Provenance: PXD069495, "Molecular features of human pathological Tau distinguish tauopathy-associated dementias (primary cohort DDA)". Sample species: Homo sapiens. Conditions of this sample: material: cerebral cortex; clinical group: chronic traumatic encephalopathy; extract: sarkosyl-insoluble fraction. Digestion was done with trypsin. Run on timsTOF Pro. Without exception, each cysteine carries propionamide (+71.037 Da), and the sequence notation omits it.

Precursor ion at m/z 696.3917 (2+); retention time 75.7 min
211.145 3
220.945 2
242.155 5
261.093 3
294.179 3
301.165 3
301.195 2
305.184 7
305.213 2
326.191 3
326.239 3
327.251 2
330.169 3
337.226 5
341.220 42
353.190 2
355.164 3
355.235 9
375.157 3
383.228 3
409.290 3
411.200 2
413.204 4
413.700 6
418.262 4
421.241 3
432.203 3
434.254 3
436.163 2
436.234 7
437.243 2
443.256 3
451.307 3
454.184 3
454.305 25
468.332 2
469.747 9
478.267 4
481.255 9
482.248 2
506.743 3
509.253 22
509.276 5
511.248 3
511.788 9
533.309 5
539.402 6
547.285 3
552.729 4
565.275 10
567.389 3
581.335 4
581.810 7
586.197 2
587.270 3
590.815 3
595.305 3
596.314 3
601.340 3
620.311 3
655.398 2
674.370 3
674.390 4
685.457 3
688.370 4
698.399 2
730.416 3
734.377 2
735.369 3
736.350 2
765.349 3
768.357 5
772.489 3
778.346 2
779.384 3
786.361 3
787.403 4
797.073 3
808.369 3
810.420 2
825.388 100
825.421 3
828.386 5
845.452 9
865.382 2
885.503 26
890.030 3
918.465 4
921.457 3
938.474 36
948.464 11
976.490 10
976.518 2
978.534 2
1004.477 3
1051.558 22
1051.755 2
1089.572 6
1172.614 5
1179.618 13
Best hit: VLQIIPYEFNR 99%
PTMs: none
Elemental formula: C66H102N16O17
Monoisotopic mass: 1390.7609 Da
Intensity explained: 46%
Backbone bonds with an ion: 6 of 10
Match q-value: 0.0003
Source protein: Receptor-type tyrosine-protein phosphatase alpha (PTPRA, P18433)
Protein's organism: Homo sapiens
Precursor neutral mass: 1390.769 Da
Order not shown by the fragments: V1-L2, P6-Y7, F9-R11
What each peak is:
211.145	internal-IP
341.220	b3
355.235	internal-LQI
413.204	y6^2
436.234	y3
454.305	b4
469.747	y7^2
565.275	y4
567.389	b5
581.810	y9-17^2
808.369	y6-17
825.388	y6
921.457	y7-17
938.474	y7
1051.558	y8
1179.618	y9